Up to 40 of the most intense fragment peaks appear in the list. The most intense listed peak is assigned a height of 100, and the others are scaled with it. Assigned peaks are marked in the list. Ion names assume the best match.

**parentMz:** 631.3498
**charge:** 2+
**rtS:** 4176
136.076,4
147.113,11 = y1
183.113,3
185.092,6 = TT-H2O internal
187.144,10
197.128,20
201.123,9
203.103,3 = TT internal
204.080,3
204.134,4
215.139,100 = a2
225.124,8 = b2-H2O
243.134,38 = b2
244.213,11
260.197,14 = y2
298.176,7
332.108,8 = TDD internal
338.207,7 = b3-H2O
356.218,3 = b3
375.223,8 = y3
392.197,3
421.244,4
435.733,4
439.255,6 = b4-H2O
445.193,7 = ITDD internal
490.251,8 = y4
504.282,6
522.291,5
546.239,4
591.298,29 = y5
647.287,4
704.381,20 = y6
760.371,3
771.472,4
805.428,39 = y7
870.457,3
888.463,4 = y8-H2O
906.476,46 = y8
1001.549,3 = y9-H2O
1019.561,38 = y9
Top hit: EILTTITDDLK
Probability: 99%
Calculated monoisotopic mass: 1260.6813 Da; Error: +3.0 ppm; Backbone bonds with an ion: 9 of 10; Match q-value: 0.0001

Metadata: This one is from Entamoeba histolytica HM-1:IMSS. Sample conditions: strain: HM-1:IMSS; material: trophozoites; genotype: empty vector (pEhEx-HA mock); treatment: DSP crosslinking; medium: BIS medium; extract: anti-HA co-immunoprecipitation eluate. The proteins were cleaved with trypsin. What were the spectra measured on? Orbitrap Fusion Lumos.